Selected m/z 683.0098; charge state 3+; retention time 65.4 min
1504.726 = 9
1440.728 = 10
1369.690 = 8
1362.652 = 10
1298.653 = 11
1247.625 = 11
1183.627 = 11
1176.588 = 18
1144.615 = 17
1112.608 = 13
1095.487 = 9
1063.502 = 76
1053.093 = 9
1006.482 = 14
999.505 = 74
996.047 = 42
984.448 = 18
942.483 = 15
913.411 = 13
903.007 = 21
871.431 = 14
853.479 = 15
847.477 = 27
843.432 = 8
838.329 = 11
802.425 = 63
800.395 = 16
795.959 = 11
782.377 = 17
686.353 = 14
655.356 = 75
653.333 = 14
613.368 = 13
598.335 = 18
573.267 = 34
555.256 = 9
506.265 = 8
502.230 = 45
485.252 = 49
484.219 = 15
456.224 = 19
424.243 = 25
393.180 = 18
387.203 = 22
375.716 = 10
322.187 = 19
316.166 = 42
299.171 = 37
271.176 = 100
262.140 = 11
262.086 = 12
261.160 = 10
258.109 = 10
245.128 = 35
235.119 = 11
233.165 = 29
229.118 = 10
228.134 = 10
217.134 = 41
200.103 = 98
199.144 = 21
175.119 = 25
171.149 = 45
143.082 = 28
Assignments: 175.119: y1, 322.187: y2, 485.252: y3, 598.335: y4, 655.356: y5, 802.425: y6, 1006.482: y8, 1063.502: y9, 1176.588: y10, 1247.625: y11, 1362.652: y12, 1504.726: y14, 143.082: b2, 200.103: b3, 299.171: b4, 800.395: b9, 871.431: b10, 942.483: y8-CH4SO, 999.505: y9-CH4SO, 1183.627: y11-CH4SO, 1298.653: y12-CH4SO, 1369.690: y13-CH4SO, 1440.728: y14-CH4SO, 782.377: b9-H2O, 271.176: a4, 843.432: a10, 228.134: int. AGV, 258.109: int. AAD, 262.086: int. GGM(ox), 316.166: int. PFA, 387.203: int. PFAA, 502.230: int. PFAAD, 573.267: int. PFAADA
Hits:
1) AAGVPFAADAIGGM(ox)FGIYFR [confident]
Elemental formula: C96H139N23O25S; Calculated mass: 2046.0033 Da; Precursor error: +2.1 ppm; Matched intensity: 64%; Backbone bonds with an ion: 15 of 19; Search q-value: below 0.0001; From protein: Glutamate-1-semialdehyde 2,1-aminomutase (hemL, Q0KDN9); Species: Cupriavidus necator; Neutral mass: 2046.008 Da; Order taken from the database: P5-F6, G13-M14

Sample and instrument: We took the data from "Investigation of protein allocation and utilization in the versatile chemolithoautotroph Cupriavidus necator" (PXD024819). Derived from Cupriavidus necator H16. Sample conditions: strain: H16 (DSM 428); genome: GCA_000009285.2; material: whole cells; setting: chemostat steady state; medium: minimal medium, ammonium limitation (fructose carbon source); dilution rate: 0.25 per hour. Enzyme used for proteolysis: trypsin. Fragmentation by HCD; spectra measured on Q Exactive HF.